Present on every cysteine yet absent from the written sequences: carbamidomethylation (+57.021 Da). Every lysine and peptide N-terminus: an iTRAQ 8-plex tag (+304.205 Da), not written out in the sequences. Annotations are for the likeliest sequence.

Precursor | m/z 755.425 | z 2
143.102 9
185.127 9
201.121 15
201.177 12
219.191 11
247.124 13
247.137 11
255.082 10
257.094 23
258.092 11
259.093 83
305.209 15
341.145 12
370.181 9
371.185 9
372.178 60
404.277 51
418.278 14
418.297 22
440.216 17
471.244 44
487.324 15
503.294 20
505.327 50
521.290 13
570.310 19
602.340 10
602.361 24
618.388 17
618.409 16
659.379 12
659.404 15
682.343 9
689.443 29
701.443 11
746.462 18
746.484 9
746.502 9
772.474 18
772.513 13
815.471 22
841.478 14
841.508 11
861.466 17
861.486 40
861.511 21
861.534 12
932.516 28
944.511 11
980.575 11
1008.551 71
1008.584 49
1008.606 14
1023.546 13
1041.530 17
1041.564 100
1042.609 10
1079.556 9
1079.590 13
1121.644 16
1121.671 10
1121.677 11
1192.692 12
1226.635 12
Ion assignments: y2 at 247.124, b1 at 404.277, b2 at 505.327, b3 at 618.409, b4 at 689.443, b5 at 746.462, b6 at 861.486, b7 at 1008.551, b8 at 1121.644, b9 at 1192.692, y4-H2O at 371.185, b2-H2O at 487.324, cleaved tag at 305.209
Suggested sequence: VTLAGN(+0.98)FLAADI
Conf.: near certain, 99%
Alternative assignments: none
Mods: deamidation on N6
Share of listed intensity explained: 27%
Backbone bonds with an ion: 10 of 11
Source protein: Anamorsin homolog (Ahy_A03g016483, A0A445E3L1)
Residues: 981-992
Protein's organism: Arachis hypogaea
Measured neutral mass: 1508.835 Da
Residues the ladder does not order: D11-I12

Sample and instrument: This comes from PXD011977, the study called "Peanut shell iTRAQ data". Material from Arachis hypogaea was analysed. Experimental condition: run type: fraction series; material: shell; extract: high-pH reversed-phase peptide fraction; itraq channels: mixed treatment conditions. Enzymatic digestion was performed using trypsin. The measurements were made on TripleTOF 5600.